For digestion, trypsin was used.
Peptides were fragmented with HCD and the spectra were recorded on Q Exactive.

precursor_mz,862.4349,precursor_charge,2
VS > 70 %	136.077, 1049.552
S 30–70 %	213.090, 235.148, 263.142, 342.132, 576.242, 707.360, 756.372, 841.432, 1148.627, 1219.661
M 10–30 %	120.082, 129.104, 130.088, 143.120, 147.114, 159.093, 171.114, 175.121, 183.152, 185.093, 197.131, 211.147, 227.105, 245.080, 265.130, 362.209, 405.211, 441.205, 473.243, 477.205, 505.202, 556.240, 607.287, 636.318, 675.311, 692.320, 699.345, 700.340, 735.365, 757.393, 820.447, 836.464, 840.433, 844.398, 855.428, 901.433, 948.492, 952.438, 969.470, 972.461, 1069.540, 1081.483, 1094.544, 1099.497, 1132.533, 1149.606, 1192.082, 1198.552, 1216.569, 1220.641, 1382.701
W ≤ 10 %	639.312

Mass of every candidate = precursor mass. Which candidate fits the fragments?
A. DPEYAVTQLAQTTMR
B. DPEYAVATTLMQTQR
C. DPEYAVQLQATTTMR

Answer: A (DPEYAVTQLAQTTMR).

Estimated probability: 99%
Fragment matches: 136.077 (Y immonium) | 143.120 (int. AV-CO) | 171.114 (int. AV) | 175.121 (y1) | 185.093 (a2) | 213.090 (b2) | 227.105 (int. PE) | 342.132 (b3) | 477.205 (a4) | 505.202 (b4) | 576.242 (b5) | 636.318 (y5) | 675.311 (b6) | 707.360 (y6) | 756.372 (y13^2) | 820.447 (y7) | 948.492 (y8) | 1049.552 (y9) | 1148.627 (y10) | 1216.569 (b11) | 1219.661 (y11) | 1382.701 (y12)